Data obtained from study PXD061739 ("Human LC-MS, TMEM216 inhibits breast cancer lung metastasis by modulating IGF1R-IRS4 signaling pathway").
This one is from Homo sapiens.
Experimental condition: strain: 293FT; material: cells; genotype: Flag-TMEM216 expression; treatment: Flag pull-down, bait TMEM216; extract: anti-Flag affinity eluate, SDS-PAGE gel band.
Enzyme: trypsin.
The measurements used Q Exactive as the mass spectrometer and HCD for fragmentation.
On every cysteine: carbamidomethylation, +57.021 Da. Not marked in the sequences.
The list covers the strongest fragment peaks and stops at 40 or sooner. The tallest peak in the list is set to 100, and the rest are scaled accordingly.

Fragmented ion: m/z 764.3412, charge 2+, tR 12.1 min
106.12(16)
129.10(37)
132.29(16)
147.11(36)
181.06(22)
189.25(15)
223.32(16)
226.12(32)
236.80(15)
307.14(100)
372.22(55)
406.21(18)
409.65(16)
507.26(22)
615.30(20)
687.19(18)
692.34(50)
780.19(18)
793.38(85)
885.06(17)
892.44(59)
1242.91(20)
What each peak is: y(1) +K (147.11); y(2) +C (307.14); y(3) +V (406.21); y(4) +T (507.26); y(6) +GQ (692.34); y(7) +T (793.38); y(8) +V (892.44); y(1)-H2O (129.10)
Top hit: ESTGNM[Oxidation]VTGQTVCK
Chance of being right: 99%
Modifications: oxidation on M6; Molecular formula: C59H102N18O25S2; Error: -1.7 ppm; Share of listed intensity explained: 58%; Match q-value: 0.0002; Organism: Homo sapiens